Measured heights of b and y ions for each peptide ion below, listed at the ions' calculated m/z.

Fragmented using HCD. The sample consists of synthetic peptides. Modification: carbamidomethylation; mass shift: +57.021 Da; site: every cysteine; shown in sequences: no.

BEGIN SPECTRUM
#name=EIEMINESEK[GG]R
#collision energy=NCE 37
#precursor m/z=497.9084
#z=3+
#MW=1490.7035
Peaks
(175.12, 2700) <y1>
(243.13, 1400) <b2>
(317.17, 200) <y4++>
(372.18, 1801) <b3>
(381.69, 300) <y5++>
(417.26, 3701) <y2>
(438.71, 200) <y6++>
(495.25, 200) <y7++>
(503.22, 400) <b4>
(546.30, 2700) <y3>
(616.30, 600) <b5>
(633.33, 8999) <y4>
(762.37, 5498) <y5>
(859.39, 3000) <b7>
(876.42, 10000) <y6>
(989.50, 2400) <y7>
END SPECTRUM

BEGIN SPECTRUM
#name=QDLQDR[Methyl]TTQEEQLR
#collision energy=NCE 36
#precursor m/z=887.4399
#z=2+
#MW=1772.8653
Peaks
(175.12, 2800) <y1>
(244.09, 2100) <b2>
(288.20, 300) <y2>
(357.18, 900) <b3>
(416.26, 1700) <y3>
(545.30, 1500) <y4>
(587.81, 7002) <y9++>
(674.35, 400) <y5>
(765.90, 10000) <y12++>
(823.41, 300) <y13++>
(903.45, 1899) <y7>
(1004.50, 2500) <y8>
(1100.53, 300) <b9>
(1229.58, 400) <b10>
(1358.62, 1000) <b11>
END SPECTRUM

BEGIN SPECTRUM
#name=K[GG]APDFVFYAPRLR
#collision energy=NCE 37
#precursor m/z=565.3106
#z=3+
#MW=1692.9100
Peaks
(175.12, 900) <y1>
(288.20, 100) <y2>
(306.70, 100) <y5++>
(314.18, 800) <b2>
(388.23, 300) <y6++>
(461.77, 700) <y7++>
(511.30, 700) <y8++>
(541.36, 600) <y4>
(584.83, 4600) <y9++>
(612.39, 700) <y5>
(642.35, 1801) <y10++>
(690.87, 10000) <y11++>
(726.39, 1801) <y12++>
(775.46, 1100) <y6>
(922.53, 1600) <y7>
(1021.59, 500) <y8>
(1168.66, 200) <y9>
(1283.69, 300) <y10>
END SPECTRUM

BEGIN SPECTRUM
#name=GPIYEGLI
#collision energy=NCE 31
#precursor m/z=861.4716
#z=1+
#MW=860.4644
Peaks
(132.10, 1000) <y1>
(155.08, 7700) <b2>
(245.19, 800) <y2>
(268.17, 10000) <b3>
(302.21, 1000) <y3>
(431.23, 3000) <b4>
(560.27, 3899) <b5>
(594.31, 1899) <y5>
(617.29, 3201) <b6>
(730.38, 3201) <b7>
END SPECTRUM